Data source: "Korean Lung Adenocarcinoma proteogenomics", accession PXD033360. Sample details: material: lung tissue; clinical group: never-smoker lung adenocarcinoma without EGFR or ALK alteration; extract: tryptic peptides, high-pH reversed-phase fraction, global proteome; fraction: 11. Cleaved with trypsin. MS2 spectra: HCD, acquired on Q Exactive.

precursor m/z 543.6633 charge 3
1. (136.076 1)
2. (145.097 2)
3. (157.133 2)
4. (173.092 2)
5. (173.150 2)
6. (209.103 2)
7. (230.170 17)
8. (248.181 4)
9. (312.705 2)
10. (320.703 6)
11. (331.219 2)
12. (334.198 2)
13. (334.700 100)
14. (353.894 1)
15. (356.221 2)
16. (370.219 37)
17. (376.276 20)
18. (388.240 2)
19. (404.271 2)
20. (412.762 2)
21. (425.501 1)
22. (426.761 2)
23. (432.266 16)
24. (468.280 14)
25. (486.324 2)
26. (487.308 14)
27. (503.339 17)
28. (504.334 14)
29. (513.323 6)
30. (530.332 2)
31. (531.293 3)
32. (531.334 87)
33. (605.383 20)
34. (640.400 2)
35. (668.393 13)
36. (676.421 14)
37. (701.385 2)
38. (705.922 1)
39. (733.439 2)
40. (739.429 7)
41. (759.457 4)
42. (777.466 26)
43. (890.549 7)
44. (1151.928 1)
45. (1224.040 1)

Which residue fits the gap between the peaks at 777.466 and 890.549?
Gap 113.083: leucine or isoleucine (L/I), residue mass 113.084.

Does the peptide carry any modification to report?
Yes. Mods: a TMT 6/10/11-plex tag on the N-terminus and a TMT 6/10/11-plex tag on K11.

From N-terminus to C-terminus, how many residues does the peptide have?
11 amino acid residues.

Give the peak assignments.
376.276	y1
504.334	y2
605.383	y3
676.421	y4
777.466	y5
890.549	y6
331.219	b1
432.266	b2
531.334	b3
668.393	b4
334.700	b4++
739.429	b5
370.219	b5++
426.761	b6++
486.324	y2-H2O
487.308	y2-NH3
759.457	y5-H2O
513.323	b3-H2O
468.280	b7-H2O++
404.271	a2
503.339	a3
640.400	a4
145.097	internal TA-CO
173.092	internal TA
209.103	internal HA
230.170	whole tag

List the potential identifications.
#1 [TMT6plex]-TTVHAITATQK[TMT6plex] 0.99